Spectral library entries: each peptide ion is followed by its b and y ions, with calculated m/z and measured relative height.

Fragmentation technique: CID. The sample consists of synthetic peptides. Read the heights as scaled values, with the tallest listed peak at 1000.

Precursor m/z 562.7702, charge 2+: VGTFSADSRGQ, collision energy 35
204.098 60 (y2);
258.145 104 (b3);
360.199 90 (y3);
360.667 60 (y7(2+));
405.213 104 (b4);
434.201 119 (y8(2+));
447.231 537 (y4);
461.225 30 (b9(2+));
484.725 418 (y9(2+));
489.736 224 (b10(2+));
492.245 119 (b5);
513.236 104 (y10(2+));
633.295 507 (y6);
678.309 104 (b7);
720.327 1000 (y7);
867.396 239 (y8);
921.442 134 (b9);
968.443 30 (y9);
978.464 90 (b10);
1025.465 60 (y10)

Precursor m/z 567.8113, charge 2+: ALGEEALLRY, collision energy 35
182.081 60 (y1);
185.128 40 (b2);
242.150 10 (b3);
338.182 190 (y2);
371.193 40 (b4);
451.266 150 (y3);
475.751 20 (y8(2+));
477.274 1000 (b9(2+));
500.235 60 (b5);
532.293 20 (y9(2+));
635.388 100 (y5);
684.356 100 (b7);
764.430 110 (y6);
797.440 110 (b8);
893.473 20 (y7);
950.494 210 (y8);
953.541 230 (b9)

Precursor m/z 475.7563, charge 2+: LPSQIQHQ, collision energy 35
147.076 40 (y1);
211.144 80 (b2);
284.135 90 (y2);
298.176 20 (b3);
370.688 60 (y6(2+));
402.722 80 (b7(2+));
412.194 90 (y3);
419.214 1000 (y7(2+));
426.235 60 (b4);
525.278 90 (y4);
539.319 40 (b5);
653.337 30 (y5);
667.377 60 (b6);
740.369 210 (y6);
804.436 140 (b7);
837.421 50 (y7)

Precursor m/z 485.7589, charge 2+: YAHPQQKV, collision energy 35
235.108 50 (b2);
246.181 60 (y2);
300.179 20 (y5(2+));
363.172 100 (b6(2+));
368.709 1000 (y6(2+));
372.167 630 (b3);
374.240 50 (y3);
404.227 90 (y7(2+));
427.219 600 (b7(2+));
469.219 90 (b4);
502.298 20 (y4);
597.278 70 (b5);
599.351 680 (y5);
725.337 230 (b6);
736.410 120 (y6);
853.432 50 (b7)

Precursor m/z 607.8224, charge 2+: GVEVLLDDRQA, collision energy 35
218.114 30 (y2);
286.140 80 (b3);
374.215 150 (y3);
385.208 180 (b4);
489.242 350 (y4);
498.292 460 (b5);
499.269 230 (b9(2+));
529.777 90 (y9(2+));
563.299 660 (b10(2+));
579.312 1000 (y10(2+));
611.376 60 (b6);
717.353 580 (y6);
726.403 110 (b7);
830.437 300 (y7);
841.430 50 (b8);
929.505 110 (y8);
997.531 260 (b9);
1058.548 20 (y9)

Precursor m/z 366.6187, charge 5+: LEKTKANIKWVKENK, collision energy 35
243.134 77 (b2);
261.156 77 (y2);
348.878 231 (y8(3+));
393.229 1000 (b7(2+));
402.224 308 (y6(2+));
404.908 77 (b10(3+));
410.572 154 (y10(3+));
437.931 77 (b11(3+));
449.771 154 (b8(2+));
453.270 77 (y11(3+));
480.629 231 (b12(3+));
486.952 461 (y12(3+));
518.293 231 (y4);
523.643 154 (b13(3+));
529.651 77 (y13(3+))

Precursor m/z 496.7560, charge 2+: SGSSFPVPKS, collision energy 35
232.093 20 (b3);
234.145 40 (y2);
319.125 10 (b4);
331.198 1000 (y3);
337.697 10 (y6(2+));
424.729 110 (y8(2+));
430.266 140 (y4);
444.235 140 (b9(2+));
453.240 110 (y9(2+));
466.193 200 (b5);
527.319 560 (y5);
563.246 20 (b6);
662.314 730 (b7);
674.387 100 (y6);
759.367 40 (b8);
761.419 70 (y7);
848.451 40 (y8);
887.462 30 (b9)

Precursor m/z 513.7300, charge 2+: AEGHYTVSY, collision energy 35
182.081 530 (y1);
201.087 40 (b2);
269.113 1000 (y2);
368.182 40 (y3);
395.167 20 (b4);
423.193 140 (b8(2+));
469.229 20 (y4);
478.211 20 (y8(2+));
558.231 40 (b5);
632.293 20 (y5);
659.278 70 (b6);
758.347 980 (b7);
769.352 20 (y6);
826.373 70 (y7);
845.379 640 (b8)

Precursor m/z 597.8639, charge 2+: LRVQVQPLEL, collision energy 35
261.145 30 (y2);
270.192 20 (b2);
411.253 20 (b7(2+));
467.795 60 (b8(2+));
471.281 530 (y4);
497.319 40 (b4);
532.317 1000 (b9(2+));
698.408 10 (y6);
724.446 650 (b6);
925.535 20 (y8);
934.583 150 (b8);
1063.626 20 (b9)

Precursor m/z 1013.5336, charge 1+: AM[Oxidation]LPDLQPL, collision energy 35
332.164 10 (b3);
544.244 30 (b5);
657.328 130 (b6);
682.377 140 (y6);
785.386 1000 (b7);
795.461 60 (y7);
882.439 40 (b8)

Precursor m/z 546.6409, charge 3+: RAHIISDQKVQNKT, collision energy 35
228.146 21 (b2);
239.648 85 (b4(2+));
248.160 43 (y2);
296.190 298 (b5(2+));
339.706 106 (b6(2+));
359.216 43 (y6(2+));
362.203 64 (y3);
365.204 319 (b3);
397.219 425 (b7(2+));
423.246 447 (y7(2+));
461.249 277 (b8(2+));
478.288 575 (b4);
480.759 64 (y8(2+));
490.262 149 (y4);
524.275 234 (y9(2+));
525.296 489 (b9(2+));
574.830 404 (b10(2+));
580.817 85 (y10(2+));
589.330 277 (y5);
591.373 362 (b5);
637.359 43 (y11(2+));
638.860 532 (b11(2+));
678.405 128 (b6);
695.881 596 (b12(2+));
717.425 106 (y6);
741.407 43 (y13(2+));
759.929 489 (b13(2+));
793.432 1000 (b7);
845.484 43 (y7);
921.490 149 (b8);
960.511 43 (y8);
1047.543 128 (y9);
1049.585 43 (b9)

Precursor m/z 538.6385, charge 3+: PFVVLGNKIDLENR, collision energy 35
245.128 299 (b2);
289.162 92 (y2);
344.197 241 (b3);
380.203 34 (y6(2+));
418.204 57 (y3);
428.258 23 (b8(2+));
443.265 184 (b4);
444.251 92 (y7(2+));
484.800 80 (b9(2+));
501.272 57 (y8(2+));
529.783 276 (y9(2+));
531.289 92 (y4);
556.349 184 (b5);
586.325 598 (y10(2+));
598.856 11 (b11(2+));
613.371 23 (b6);
635.859 655 (y11(2+));
646.315 391 (y5);
663.377 23 (b12(2+));
685.394 1000 (y12(2+));
727.414 23 (b7);
759.400 770 (y6);
855.509 103 (b8);
1058.559 11 (y9)

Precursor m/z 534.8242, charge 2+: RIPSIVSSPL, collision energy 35
229.155 769 (y2);
270.192 269 (b2);
316.187 173 (y3);
333.719 19 (b6(2+));
403.219 289 (y4);
420.751 96 (b8(2+));
454.277 115 (b4);
469.277 711 (b9(2+));
502.287 461 (y5);
567.361 635 (b5);
666.430 404 (b6);
753.462 154 (b7);
799.456 461 (y8);
840.494 1000 (b8);
937.547 135 (b9)

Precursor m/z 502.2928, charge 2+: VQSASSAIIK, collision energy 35
228.134 360 (b2);
260.197 20 (y2);
315.166 60 (b3);
386.203 20 (b4);
444.318 70 (y4);
452.759 100 (y9(2+));
531.350 20 (y5);
618.382 80 (y6);
689.419 110 (y7);
744.389 10 (b8);
776.451 1000 (y8);
857.473 10 (b9)